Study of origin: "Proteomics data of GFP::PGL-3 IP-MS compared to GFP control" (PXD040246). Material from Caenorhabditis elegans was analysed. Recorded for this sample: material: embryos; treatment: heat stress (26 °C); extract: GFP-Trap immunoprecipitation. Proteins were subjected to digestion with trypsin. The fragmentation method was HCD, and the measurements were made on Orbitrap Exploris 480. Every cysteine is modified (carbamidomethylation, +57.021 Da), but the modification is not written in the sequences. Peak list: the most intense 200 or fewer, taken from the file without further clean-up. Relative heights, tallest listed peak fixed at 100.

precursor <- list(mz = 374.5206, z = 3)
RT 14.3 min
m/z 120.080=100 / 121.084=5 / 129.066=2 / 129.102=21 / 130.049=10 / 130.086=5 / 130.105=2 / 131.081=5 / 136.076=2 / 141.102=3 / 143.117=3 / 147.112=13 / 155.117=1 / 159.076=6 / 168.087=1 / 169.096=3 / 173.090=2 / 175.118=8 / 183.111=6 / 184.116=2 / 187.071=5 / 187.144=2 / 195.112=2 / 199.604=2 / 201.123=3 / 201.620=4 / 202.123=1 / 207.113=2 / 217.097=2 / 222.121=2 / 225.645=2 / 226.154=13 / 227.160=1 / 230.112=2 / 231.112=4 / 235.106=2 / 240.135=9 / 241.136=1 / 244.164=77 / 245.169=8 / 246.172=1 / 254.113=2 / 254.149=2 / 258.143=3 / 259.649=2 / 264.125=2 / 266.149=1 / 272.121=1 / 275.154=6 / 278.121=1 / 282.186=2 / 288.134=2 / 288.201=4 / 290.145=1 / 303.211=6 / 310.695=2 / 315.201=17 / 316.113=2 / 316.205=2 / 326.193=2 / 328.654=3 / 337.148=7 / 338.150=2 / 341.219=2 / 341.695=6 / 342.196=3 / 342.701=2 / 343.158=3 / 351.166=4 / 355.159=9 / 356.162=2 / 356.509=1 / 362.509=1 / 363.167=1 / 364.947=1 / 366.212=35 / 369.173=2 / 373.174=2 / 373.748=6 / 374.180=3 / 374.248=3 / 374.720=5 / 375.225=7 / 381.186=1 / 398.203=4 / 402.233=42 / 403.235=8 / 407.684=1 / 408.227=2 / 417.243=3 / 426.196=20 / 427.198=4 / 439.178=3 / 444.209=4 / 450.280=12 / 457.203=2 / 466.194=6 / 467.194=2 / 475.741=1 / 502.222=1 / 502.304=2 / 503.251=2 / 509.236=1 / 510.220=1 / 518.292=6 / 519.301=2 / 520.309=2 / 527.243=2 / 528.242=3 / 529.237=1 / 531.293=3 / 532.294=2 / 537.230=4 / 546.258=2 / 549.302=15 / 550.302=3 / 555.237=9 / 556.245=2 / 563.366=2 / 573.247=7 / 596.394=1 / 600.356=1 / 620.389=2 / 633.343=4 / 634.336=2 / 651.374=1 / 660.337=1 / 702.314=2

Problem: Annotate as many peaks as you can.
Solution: 120.080 (imm. F), 244.164 (y2), 402.233 (y4), 129.102 (y1-H2O), 426.196 (b4-H2O), 315.201 (y3), 549.302 (y5), 226.154 (y2-H2O), 147.112 (y1), 355.159 (b3-H2O), 240.135 (b2-H2O), 555.237 (b5-H2O), 403.235 (y4 iso1), 245.169 (y2 iso1), 573.247 (b5), 159.076 (SA internal), 275.154 (y5++), 121.084 (imm. F iso1), 187.071 (DA internal), 130.086 (y1-NH3), 131.081 (SA-CO internal), 427.198 (b4-H2O iso1), 201.620 (y4++), 444.209 (b4), 550.302 (y5 iso1), 531.293 (y5-H2O), 141.102 (AP-CO internal), 258.143 (b2), 169.096 (AP internal), 556.245 (b5-H2O iso1), 217.097 (FS-H2O internal), 532.294 (y5-H2O iso1), 207.113 (FS-CO internal), 316.205 (y3 iso1), 130.105 (y1-H2O iso1), 316.113 (DAE internal), 235.106 (FS internal), 356.162 (b3-H2O iso1), 278.121 (b5-H2O++), 266.149 (y5-H2O++), 202.123 (y4++ iso1), 660.337 (y6-H2O), 246.172 (y2 iso2), 241.136 (b2-H2O iso1)

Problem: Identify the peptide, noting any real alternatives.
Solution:
1) EKDAEFSAPK (confident)

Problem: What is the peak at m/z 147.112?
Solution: The annotation at m/z 147.112 is y1, which stands for the last residue (K), charge 1+.

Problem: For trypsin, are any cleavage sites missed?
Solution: 1, after K2.

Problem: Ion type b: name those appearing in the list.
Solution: b2, b4 and b5.

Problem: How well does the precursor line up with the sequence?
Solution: Against the calculated m/z of 374.5206, the error is -0.1 ppm.